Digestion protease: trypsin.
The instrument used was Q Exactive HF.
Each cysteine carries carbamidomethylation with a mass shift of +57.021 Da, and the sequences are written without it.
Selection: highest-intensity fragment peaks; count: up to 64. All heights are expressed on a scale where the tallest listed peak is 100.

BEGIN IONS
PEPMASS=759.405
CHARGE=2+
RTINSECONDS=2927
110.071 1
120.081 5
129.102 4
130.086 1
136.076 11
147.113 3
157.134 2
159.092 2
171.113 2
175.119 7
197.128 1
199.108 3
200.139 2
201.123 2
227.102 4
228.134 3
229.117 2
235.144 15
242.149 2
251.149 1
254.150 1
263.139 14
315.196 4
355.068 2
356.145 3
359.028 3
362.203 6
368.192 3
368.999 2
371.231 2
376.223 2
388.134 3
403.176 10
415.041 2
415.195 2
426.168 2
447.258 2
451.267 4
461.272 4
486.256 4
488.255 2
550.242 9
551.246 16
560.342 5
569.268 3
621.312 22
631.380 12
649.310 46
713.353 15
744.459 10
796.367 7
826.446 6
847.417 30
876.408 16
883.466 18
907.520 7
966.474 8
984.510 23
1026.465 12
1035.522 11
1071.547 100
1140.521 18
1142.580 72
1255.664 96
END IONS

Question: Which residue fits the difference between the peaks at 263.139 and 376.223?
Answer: Difference 113.084, in line with leucine or isoleucine (L/I) (residue mass 113.084).

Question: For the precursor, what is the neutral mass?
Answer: Result 1516.795 Da; calc: (m/z − 1.00728) × 2.

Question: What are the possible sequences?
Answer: YVLASTGIYLFDR (confident, 99%)

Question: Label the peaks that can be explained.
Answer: 120.081 [imm. F], 136.076 [imm. Y], 171.113 [int GI], 175.119 [y1], 235.144 [a2], 263.139 [b2], 371.231 [int VLAS], 376.223 [b3], 447.258 [b4], 713.353 [y5], 826.446 [y6], 883.466 [y7], 984.510 [y8], 1071.547 [y9], 1142.580 [y10], 1255.664 [y11]

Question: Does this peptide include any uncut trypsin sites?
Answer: None were missed.